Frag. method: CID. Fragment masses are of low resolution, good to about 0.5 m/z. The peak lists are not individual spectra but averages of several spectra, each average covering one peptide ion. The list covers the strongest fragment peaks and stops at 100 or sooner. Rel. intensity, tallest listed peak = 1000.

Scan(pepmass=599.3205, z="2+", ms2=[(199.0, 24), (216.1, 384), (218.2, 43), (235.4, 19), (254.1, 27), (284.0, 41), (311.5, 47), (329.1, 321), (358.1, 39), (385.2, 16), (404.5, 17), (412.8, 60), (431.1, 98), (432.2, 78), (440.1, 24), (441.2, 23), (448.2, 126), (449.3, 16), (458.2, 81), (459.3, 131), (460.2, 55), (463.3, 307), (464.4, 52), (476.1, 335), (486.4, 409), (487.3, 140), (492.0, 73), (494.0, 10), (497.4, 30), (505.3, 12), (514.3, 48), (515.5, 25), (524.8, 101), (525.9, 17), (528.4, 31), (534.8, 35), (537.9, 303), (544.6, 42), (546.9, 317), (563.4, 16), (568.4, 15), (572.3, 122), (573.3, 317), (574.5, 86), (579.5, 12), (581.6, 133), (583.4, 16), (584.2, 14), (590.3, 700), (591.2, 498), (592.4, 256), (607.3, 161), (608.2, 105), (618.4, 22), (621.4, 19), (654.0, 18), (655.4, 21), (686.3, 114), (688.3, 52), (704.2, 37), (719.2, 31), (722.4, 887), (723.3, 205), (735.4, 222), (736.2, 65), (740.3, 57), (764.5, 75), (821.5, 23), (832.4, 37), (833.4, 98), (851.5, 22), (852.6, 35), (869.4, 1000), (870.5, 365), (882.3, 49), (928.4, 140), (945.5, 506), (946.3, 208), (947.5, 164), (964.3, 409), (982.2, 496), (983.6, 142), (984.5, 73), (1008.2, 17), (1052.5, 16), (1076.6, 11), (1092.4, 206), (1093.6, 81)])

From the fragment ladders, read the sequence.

Precursor record: m/z 599.3205 | charge 2+ | neutral mass 1196.626 Da.

Take water plus a proton (19.018) as the start and read the y series from the C-terminus:
y 463.3: +444.3 = residues not identified by this step
y 722.4: +259.1 = a gap consistent with C + R, or K/Q + M
y 869.4: +147.0 = F
From the final y ion to the full peptide (MH+): 328.2 = residues not identified by this step

b series, reading in from the N-terminus, initial value a proton (1.007):
b2 216.1: +215.1 = a gap consistent with K/Q + S, or N + T
b3 329.1: +113.0 = L/I
b4 476.1: +147.0 = F
b5 607.3: +131.2 = M
b6 735.4: +128.1 = K/Q
b7 832.4: +97.0 = P
b8 945.5: +113.1 = L/I
Mass difference, last b ion to MH+ minus H2O: 234.1 = residues not identified by this step

Together the steps give <215.1>LFM(K/Q)PL<234.1>, with each open stretch written as its mass. I and L are not distinguished.

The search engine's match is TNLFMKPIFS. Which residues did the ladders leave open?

TN accounts for the 215.1 gap (calc. 215.091).
FS accounts for the 234.1 gap (calc. 234.100).
Its calculated mass is 1196.626 Da, and the precursor gives 1196.626.

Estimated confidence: firm
Fragment ions:
b(2)-NH3+	199.0
b(2)+	216.1
b(3)+	329.1
a(4)+	448.2
b(4)-H2O+	458.2
b(4)-NH3+	459.3
b(4)-NH3+ 13C	460.2
y(4)+	463.3
y(4)+ 13C	464.4
b(4)+	476.1
b(9)++	546.9
p-H2O++	590.3
b(5)+	607.3
y(6)+	722.4
y(6)+ 13C	723.3
b(6)+	735.4
b(7)+	832.4
y(7)-H2O+	851.5
y(7)+	869.4
y(7)+ 13C	870.5
b(8)-NH3+	928.4
b(8)+	945.5